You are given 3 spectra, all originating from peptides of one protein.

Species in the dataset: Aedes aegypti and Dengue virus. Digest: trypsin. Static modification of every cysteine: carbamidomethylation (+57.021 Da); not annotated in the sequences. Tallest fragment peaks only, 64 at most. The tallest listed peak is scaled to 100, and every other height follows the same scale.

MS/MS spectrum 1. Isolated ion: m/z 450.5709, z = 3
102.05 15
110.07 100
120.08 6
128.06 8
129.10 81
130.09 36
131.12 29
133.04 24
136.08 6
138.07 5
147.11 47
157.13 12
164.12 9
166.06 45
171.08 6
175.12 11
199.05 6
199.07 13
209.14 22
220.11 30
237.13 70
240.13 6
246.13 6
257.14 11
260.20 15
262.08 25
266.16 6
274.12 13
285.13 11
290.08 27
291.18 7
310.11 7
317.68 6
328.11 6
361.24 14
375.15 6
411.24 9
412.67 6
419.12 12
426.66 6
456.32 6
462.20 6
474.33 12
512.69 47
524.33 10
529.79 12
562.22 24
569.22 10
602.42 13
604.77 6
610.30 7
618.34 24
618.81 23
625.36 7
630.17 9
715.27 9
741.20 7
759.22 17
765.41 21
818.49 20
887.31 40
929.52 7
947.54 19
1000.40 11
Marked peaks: 147.11 is y1; 260.20 is y2; 361.24 is y3; 474.33 is y4; 602.42 is y5; 818.49 is y7; 947.54 is y8; 618.81 is y10²⁺; 274.12 is b2; 129.10 is y1-H2O; 130.09 is y1-NH3; 456.32 is y4-H2O; 929.52 is y8-H2O; 529.79 is y9-H2O²⁺; 610.30 is y10-NH3²⁺; 246.13 is a2; 419.12 is internal-CEE; 102.05 is Imm-E; 133.04 is Imm-C(cam)
Proposed peptide: LCEESEKLTLK
Posterior probability: 99%

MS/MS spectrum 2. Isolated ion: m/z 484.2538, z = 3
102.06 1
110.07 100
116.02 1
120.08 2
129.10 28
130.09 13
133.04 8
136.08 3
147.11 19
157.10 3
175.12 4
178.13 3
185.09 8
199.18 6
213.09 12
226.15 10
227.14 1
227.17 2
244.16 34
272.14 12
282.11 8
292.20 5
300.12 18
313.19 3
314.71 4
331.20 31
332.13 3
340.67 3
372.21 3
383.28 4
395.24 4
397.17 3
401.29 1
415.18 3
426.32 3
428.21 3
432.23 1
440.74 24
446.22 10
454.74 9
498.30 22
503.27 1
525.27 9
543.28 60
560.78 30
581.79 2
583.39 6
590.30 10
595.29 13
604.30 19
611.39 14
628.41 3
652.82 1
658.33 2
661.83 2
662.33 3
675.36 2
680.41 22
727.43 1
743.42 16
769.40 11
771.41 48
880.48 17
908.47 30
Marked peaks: 147.11 is y1; 244.16 is y2; 331.20 is y3; 446.22 is y4; 543.28 is y5; 272.14 is y5²⁺; 340.67 is y6²⁺; 227.17 is b2; 383.28 is b3; 498.30 is b4; 611.39 is b5; 771.41 is b6; 908.47 is b7; 454.74 is b7²⁺; 503.27 is b8²⁺; 560.78 is b9²⁺; 604.30 is b10²⁺; 652.82 is b11²⁺; 129.10 is y1-H2O; 130.09 is y1-NH3; 226.15 is y2-H2O; 227.14 is y2-NH3; 313.19 is y3-H2O; 157.10 is y3-H2O²⁺; 428.21 is y4-H2O; 525.27 is y5-H2O; 662.33 is y6-H2O; 595.29 is b10-H2O²⁺; 199.18 is a2; 583.39 is a5; 743.42 is a6; 880.48 is a7; 185.09 is internal-SP; 213.09 is internal-PD; 282.11 is internal-PDS-H2O; 300.12 is internal-PDS; 397.17 is internal-PDSP; 110.07 is Imm-H; 133.04 is Imm-C(cam)
Proposed peptide: LLRDLCHPDSPK
Posterior probability: 99%

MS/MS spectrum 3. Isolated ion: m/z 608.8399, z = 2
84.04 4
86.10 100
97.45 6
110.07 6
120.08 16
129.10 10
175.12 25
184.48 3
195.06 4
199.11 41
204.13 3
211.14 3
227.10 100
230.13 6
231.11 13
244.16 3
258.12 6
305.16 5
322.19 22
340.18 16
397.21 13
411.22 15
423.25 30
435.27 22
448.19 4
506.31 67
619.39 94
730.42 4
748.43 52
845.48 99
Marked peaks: 175.12 is y1; 322.19 is y2; 435.27 is y3; 506.31 is y4; 619.39 is y5; 748.43 is y6; 845.48 is y7; 423.25 is y7²⁺; 305.16 is y2-NH3; 730.42 is y6-H2O; 84.04 is a1; 231.11 is a2; 199.11 is internal-PE-CO; 211.14 is internal-LP; 227.10 is internal-PE; 340.18 is internal-LPE; 411.22 is internal-PEIA; 86.10 is Imm-L/I; 120.08 is Imm-F
Proposed peptide: [Gln->pyro-Glu]-QFLPEIAIFR
Posterior probability: 99%

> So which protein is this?
Uncharacterized protein (110675609, A0A6I8U0E2, Aedes aegypti).

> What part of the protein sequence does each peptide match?
LLRDLCHPDSPK (72-83), QFLPEIAIFR (97-106), LCEESEKLTLK (163-173).

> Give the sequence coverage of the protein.
33 of 403 amino acid residues (8%).